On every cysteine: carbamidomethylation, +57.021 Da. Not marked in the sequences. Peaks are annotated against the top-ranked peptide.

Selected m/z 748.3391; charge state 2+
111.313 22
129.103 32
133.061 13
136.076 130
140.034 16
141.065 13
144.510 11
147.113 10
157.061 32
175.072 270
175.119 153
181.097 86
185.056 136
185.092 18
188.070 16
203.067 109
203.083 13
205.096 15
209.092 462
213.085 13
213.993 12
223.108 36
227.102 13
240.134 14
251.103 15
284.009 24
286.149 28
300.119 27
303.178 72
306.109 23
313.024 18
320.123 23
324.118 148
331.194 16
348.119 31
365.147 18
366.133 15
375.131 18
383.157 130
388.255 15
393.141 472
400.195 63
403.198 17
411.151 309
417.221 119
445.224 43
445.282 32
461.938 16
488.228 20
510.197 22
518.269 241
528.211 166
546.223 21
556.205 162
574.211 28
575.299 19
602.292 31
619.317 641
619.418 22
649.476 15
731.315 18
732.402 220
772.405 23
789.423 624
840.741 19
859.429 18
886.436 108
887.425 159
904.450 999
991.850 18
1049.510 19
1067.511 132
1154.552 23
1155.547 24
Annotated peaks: 136.076 = immonium Y, 175.072 = internal DS-28, 175.119 = y1, 185.056 = internal DS-18, 185.092 = internal PD-28, 203.067 = internal DS, 209.092 = b2-18, 213.085 = internal PD, 223.108 = internal SY-28, 227.102 = b2, 251.103 = internal SY, 286.149 = y2-17, 300.119 = internal PDS, 303.178 = y2, 324.118 = b3-18, 348.119 = internal DSY-18, 366.133 = internal DSY, 400.195 = y3-17, 411.151 = b4-18, 417.221 = y3, 518.269 = y4, 574.211 = b5-18, 602.292 = y5-17, 619.317 = y5, 732.402 = y6, 789.423 = y7, 886.436 = y8-18, 887.425 = y8-17, 904.450 = y8, 1049.510 = y9-18, 1067.511 = y9, 1154.552 = y10, 1155.547 = y10 isotope
Likeliest peptide: EPDSYDGITTNQR
Reliability: 0.99
PTMs: none | Elemental formula: C61H94N18O26 | Monoisotopic mass: 1494.6587 Da | Precursor mass error: +3.3 ppm | Intensity explained: 76% | Observed mass: 1494.664 Da | Residues whose order the peaks leave open: E1-P2

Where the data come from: Sample origin: Homo sapiens. Digestion was done with trypsin. Dissociation method: HCD.